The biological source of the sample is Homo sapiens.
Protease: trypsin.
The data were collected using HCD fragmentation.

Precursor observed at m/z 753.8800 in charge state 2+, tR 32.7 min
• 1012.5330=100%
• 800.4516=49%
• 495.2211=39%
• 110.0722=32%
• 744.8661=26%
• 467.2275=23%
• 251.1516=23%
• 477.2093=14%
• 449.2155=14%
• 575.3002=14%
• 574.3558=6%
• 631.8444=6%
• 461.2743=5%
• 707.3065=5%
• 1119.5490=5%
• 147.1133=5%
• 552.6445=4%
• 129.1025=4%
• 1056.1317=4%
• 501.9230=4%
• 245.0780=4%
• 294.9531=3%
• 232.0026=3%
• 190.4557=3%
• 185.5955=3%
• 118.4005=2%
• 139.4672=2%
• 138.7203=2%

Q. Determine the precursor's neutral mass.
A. M = (m/z − 1.00728) × 2 = 1505.745 Da.

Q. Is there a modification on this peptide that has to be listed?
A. None to report.

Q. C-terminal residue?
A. K, lysine.

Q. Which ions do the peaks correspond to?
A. immonium H = 110.0722, y1-H2O = 129.1025, y1 = 147.1133, b2 = 245.0780, int LH = 251.1516, y4 = 461.2743, a4 = 467.2275, b4-H2O = 477.2093, b4 = 495.2211, y5 = 574.3558, y10²⁺ = 575.3002, y11²⁺ = 631.8444, b6 = 707.3065, prec-H2O²⁺ = 744.8661, y7 = 800.4516, y9 = 1012.5330

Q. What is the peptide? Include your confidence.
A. EDLHPDPEIQSVK
Assignment confidence: confident, 99%

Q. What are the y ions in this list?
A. y1, y4, y5, y7, y9, y10 and y11.

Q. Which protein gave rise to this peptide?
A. Neural cell adhesion molecule L1-like protein (CHL1, O00533), residues 1117 to 1129.

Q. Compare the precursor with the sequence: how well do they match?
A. The theoretical m/z is 753.8754, which gives an error of +6.1 ppm.